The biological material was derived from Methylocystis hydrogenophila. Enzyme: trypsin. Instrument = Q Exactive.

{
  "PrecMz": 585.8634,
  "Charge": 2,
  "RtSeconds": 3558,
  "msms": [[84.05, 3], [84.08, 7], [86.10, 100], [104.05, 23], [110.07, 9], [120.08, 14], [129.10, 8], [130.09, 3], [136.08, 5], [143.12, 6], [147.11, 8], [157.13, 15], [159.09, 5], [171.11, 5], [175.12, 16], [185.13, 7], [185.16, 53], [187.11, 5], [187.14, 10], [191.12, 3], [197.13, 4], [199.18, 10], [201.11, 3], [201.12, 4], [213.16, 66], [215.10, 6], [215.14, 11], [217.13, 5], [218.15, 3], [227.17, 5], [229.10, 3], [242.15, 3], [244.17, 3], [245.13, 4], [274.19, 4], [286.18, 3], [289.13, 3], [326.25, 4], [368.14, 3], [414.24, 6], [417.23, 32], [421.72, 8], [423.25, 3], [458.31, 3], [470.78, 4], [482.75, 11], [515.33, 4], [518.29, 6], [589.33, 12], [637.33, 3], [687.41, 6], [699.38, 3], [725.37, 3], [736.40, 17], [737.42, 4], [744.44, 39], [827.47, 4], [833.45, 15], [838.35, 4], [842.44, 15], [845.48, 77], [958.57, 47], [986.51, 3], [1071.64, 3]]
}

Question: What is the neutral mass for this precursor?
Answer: 1169.712 Da, obtained as 2 × (m/z − 1.00728).

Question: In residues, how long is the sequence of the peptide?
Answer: It contains 11 residues.

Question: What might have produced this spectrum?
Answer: VLITGTQAIVR 0.99

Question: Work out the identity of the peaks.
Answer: 86.10 (L/I immonium), 845.48 (y8), 213.16 (b2), 185.16 (a2), 958.57 (y9), 744.44 (y7), 175.12 (y1), 157.13 (internal AI-CO), 215.14 (internal IT), 187.14 (internal IT-CO), 199.18 (internal LI-CO), 185.13 (internal AI), 414.24 (y8-H2O++), 687.41 (y6), 227.17 (internal LI), 326.25 (b3), 827.47 (y8-H2O), 470.78 (y9-H2O++), 197.13 (internal IT-H2O), 274.19 (y2), 458.31 (y4), 1071.64 (y10), 84.05 (Q-NH3 immonium), 423.25 (y8++)